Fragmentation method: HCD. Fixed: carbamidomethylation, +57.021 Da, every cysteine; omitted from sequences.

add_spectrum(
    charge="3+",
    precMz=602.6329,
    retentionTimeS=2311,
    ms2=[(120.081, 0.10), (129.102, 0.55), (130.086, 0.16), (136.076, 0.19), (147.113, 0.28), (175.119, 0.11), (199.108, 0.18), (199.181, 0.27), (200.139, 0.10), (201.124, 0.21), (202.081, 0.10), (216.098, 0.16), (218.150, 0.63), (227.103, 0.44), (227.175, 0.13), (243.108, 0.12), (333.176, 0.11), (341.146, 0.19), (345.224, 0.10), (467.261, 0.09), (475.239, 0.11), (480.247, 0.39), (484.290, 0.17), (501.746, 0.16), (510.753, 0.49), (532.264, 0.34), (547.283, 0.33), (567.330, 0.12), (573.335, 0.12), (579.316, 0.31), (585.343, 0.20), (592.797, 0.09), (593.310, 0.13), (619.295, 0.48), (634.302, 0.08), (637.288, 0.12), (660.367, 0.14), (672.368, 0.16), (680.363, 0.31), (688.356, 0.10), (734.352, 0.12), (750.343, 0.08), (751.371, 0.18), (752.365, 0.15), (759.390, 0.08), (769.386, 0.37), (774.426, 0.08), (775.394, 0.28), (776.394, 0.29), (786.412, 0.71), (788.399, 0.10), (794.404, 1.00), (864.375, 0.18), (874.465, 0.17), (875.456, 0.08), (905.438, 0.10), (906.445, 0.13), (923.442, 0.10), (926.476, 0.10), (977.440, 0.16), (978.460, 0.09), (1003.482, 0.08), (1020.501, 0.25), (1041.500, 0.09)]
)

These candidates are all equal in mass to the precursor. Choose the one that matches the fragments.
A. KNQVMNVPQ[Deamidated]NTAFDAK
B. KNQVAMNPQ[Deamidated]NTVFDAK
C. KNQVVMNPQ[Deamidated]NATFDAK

Candidate B.

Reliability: 0.98
Ion assignments:
ion	m/z
immonium F	120.081
y1-H2O	129.102
y1-NH3	130.086
y1	147.113
y2-H2O	200.139
y2-NH3	201.124
y2	218.150
y3	333.176
int NPQ[Deamidated]	341.146
y4	480.247
y9-H2O^2	501.746
y9^2	510.753
y5	579.316
y6	680.363
y7-H2O	776.394
y7	794.404
y8-H2O	905.438
y8	923.442
y9-NH3	1003.482
y9	1020.501